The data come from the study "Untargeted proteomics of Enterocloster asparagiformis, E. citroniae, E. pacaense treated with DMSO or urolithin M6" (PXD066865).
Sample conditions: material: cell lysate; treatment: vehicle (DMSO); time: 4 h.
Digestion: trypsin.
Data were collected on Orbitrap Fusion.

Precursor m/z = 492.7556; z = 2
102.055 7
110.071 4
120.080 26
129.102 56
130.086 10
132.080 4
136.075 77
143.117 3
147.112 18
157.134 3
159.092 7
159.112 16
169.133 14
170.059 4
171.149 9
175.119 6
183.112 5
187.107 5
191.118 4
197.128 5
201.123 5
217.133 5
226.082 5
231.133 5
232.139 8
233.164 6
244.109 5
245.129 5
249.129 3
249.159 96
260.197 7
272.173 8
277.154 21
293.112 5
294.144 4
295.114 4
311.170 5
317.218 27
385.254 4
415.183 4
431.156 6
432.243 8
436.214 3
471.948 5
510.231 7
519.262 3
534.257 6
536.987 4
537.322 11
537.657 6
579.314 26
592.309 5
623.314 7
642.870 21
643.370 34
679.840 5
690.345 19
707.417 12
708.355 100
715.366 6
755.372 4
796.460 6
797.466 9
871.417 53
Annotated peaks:
* 147.112 = y1+
* 260.197 = y2+
* 317.218 = y3+
* 432.243 = y4+
* 579.314 = y5+
* 708.355 = y6+
* 871.417 = y7+
* 436.214 = y7++
* 277.154 = b2+
* 129.102 = y1-H2O+
* 130.086 = y1-NH3+
* 690.345 = y6-H2O+
* 249.159 = a2+
* 293.112 = internal-YE
* 102.055 = imm E
* 120.080 = imm F
* 136.075 = imm Y
Top hit: LYEFDGLK 99%
Elemental formula: C47H69N9O14 | Theoretical neutral mass: 983.4964 Da | Intensity explained: 64% | Bond coverage: 7 of 7 | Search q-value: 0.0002 | Neutral mass: 983.497 Da | Order not fixed by the main ion series: none